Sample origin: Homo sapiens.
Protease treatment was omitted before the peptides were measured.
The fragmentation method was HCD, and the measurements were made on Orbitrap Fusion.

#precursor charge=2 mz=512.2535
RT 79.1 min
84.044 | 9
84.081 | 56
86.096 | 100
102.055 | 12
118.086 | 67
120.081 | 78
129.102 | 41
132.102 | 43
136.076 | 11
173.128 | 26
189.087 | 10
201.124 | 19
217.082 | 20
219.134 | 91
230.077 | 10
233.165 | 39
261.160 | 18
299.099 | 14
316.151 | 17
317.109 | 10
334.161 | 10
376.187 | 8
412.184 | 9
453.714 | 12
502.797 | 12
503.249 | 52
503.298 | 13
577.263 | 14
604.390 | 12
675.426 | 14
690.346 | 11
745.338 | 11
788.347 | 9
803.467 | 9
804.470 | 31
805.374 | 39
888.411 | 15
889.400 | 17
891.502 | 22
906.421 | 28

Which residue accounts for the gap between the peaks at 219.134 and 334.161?
The step is 115.027; aspartate (D) has residue mass 115.027 and matches it.

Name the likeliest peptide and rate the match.
FLDNSLDTV (99%)

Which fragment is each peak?
L/I immonium: 86.096
y1: 118.086
F immonium: 120.081
internal DT-CO: 189.087
y2-H2O: 201.124
internal DT: 217.082
y2: 219.134
internal DN: 230.077
a2: 233.165
b2: 261.160
internal DNS-H2O: 299.099
y3-H2O: 316.151
internal DNS: 317.109
y3: 334.161
b3: 376.187
p-H2O(2+): 503.249
b5: 577.263
b6: 690.346
y7-H2O: 745.338
b7-NH3: 788.347
b7: 805.374
b8-H2O: 888.411
b8-NH3: 889.400
b8: 906.421

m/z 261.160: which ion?
The peak at m/z 261.160 belongs to b2, i.e. the first 2 residues (FL), charge 1+.

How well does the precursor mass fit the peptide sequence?
Theoretical m/z = 512.2533, thus error = +0.4 ppm.

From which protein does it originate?
Spartin (SPART, Q8N0X7), residues 253 to 261.